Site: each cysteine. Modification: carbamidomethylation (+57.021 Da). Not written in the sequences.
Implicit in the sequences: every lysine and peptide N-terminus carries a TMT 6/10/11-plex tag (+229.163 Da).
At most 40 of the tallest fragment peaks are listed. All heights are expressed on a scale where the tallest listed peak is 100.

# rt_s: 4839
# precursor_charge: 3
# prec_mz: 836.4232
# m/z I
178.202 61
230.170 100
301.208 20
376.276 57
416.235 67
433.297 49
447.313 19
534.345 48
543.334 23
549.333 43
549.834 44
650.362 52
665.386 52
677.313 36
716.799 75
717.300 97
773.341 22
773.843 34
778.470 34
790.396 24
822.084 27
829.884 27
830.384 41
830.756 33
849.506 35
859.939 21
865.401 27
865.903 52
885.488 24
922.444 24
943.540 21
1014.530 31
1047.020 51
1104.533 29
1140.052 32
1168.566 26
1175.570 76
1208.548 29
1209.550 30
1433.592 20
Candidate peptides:
1. ADCTITMADSDLLALMTGK, carrying a sodium ion in place of a proton (+21.982 Da) at an undetermined site, 90%
Protein's organism: Mus musculus
Fragment matches: y(1) +K (376.276) | y(2) +G (433.297) | y(3) +T (534.345) | y(4) +M (665.386) | y(5) +L (778.470) | y(6) +A (849.506) | y(10)++ (650.362) | b(1) +A (301.208) | b(2) +D (416.235) | b(4) +CT (677.313) | b(5) +I (790.396) | b(9) (1208.548) | precursor-NH3+++ (830.756) | intact tag (230.170) | b(9) M+1 (1209.550)

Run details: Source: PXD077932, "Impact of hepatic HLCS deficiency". Sample: Mus musculus. Experimental condition: run type: fraction series; material: liver; genotype: Hlcs floxed; time: 24 h fasted; tmt mix: eGFP-injected control and iCre-injected Hlcs liver knockout; fraction: 7. Proteins were proteolysed with trypsin. The mass spectrometer used was Orbitrap Fusion Lumos, with HCD as the fragmentation method.